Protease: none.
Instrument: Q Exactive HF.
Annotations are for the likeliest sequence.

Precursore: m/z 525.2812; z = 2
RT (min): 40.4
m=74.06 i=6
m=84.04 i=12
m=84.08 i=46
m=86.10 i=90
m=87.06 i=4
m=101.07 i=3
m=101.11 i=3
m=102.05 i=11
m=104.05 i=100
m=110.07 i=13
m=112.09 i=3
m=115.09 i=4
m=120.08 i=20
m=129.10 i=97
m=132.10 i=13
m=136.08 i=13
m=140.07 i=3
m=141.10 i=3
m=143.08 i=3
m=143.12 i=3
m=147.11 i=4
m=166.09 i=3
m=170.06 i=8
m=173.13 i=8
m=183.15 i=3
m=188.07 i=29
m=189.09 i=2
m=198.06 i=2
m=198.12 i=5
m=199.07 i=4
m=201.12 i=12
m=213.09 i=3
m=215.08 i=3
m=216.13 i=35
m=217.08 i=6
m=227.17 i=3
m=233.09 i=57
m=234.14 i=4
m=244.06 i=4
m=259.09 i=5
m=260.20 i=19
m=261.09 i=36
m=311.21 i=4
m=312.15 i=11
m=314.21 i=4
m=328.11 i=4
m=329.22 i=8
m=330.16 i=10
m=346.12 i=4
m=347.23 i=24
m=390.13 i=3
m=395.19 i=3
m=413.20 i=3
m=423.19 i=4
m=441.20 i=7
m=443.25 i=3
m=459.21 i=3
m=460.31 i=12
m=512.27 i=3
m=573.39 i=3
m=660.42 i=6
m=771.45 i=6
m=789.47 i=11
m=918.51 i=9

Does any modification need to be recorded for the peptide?
Nope.

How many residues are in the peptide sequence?
The peptide is 9 residues long.

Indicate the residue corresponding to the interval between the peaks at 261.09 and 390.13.
It works out to 129.04, which fits glutamate (E) (residue mass 129.04).

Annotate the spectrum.
- 132.10: y1 +L
- 260.20: y2 +K
- 347.23: y3 +S
- 460.31: y4 +L
- 573.39: y5 +L
- 660.42: y6 +S
- 789.47: y7 +E
- 918.51: y8 +E
- 261.09: b2 +ME
- 390.13: b3 +E
- 329.22: y3-H2O
- 771.45: y7-H2O
- 233.09: a2
- 173.13: SL-CO internal
- 189.09: ES-CO internal
- 198.12: SK-H2O internal
- 199.07: ES-H2O internal
- 201.12: SL internal
- 216.13: SK internal
- 217.08: ES internal
- 227.17: LL internal
- 259.09: EE internal
- 312.15: ESL-H2O internal
- 314.21: SLL internal
- 328.11: EES-H2O internal
- 330.16: ESL internal
- 346.12: EES internal
- 443.25: ESLL internal
- 459.21: EESL internal
- 84.04: E-H2O immonium
- 84.08: K-NH3 immonium
- 86.10: L/I immonium
- 101.11: K immonium
- 102.05: E immonium
- 104.05: M immonium

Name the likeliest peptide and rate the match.
1. MEESLLSKL, probability 0.99

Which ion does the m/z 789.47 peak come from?
The ion y7 accounts for m/z 789.47: the last 7 residues (ESLLSKL), charge 1+.

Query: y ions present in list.
y1, y2, y3, y4, y5, y6, y7 and y8.